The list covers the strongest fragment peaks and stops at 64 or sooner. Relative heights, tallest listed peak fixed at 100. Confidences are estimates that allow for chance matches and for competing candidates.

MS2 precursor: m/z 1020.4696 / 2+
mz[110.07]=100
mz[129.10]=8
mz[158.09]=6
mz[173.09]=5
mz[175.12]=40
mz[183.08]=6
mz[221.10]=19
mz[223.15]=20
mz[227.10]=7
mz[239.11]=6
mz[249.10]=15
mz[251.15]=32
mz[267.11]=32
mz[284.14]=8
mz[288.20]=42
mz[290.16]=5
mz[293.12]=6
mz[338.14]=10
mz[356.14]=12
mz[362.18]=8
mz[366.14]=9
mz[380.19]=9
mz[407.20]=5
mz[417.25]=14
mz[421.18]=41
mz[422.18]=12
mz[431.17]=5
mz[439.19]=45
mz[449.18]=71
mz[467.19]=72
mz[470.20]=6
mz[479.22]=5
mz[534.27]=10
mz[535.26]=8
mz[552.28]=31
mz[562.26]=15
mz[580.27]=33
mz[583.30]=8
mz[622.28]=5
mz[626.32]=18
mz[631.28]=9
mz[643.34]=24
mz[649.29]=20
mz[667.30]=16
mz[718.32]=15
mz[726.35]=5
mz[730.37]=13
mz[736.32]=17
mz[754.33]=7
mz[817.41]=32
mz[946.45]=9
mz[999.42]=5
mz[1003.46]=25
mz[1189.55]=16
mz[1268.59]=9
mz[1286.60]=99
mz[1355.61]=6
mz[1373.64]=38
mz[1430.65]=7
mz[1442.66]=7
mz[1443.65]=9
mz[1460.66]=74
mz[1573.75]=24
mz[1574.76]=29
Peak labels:
m/z 175.12: y1
m/z 288.20: y2
m/z 417.25: y3
m/z 643.34: y5
m/z 730.37: y6
m/z 817.41: y7
m/z 946.45: y8
m/z 1003.46: y9
m/z 1189.55: y10
m/z 1286.60: y11
m/z 1373.64: y12
m/z 1460.66: y13
m/z 1573.75: y14
m/z 467.19: b4
m/z 580.27: b5
m/z 667.30: b6
m/z 754.33: b7
m/z 158.09: y1-NH3
m/z 626.32: y5-NH3
m/z 1268.59: y11-H2O
m/z 1442.66: y13-H2O
m/z 1443.65: y13-NH3
m/z 183.08: b2-H2O
m/z 449.18: b4-H2O
m/z 562.26: b5-H2O
m/z 649.29: b6-H2O
m/z 736.32: b7-H2O
m/z 173.09: a2
m/z 439.19: a4
m/z 552.28: a5
m/z 726.35: a7
m/z 223.15: internal-HL-CO
m/z 227.10: internal-PE
m/z 239.11: internal-EH-CO
m/z 249.10: internal-EH-H2O
m/z 251.15: internal-HL
m/z 267.11: internal-EH
m/z 284.14: internal-PW
m/z 356.14: internal-PEE
m/z 362.18: internal-EHL-H2O
m/z 380.19: internal-EHL
m/z 470.20: internal-PWGE
m/z 110.07: imm(H)
Best hit: EAEHLSSPWGESSPEELR (0.99)
PTMs: none
Formula: C87H130N24O33
Share of listed intensity explained: 83%
Bond coverage: 13 of 17

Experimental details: Sample details: run type: standard. Note that fragmentation was by HCD. No biological sample was used; the peptides were synthesised.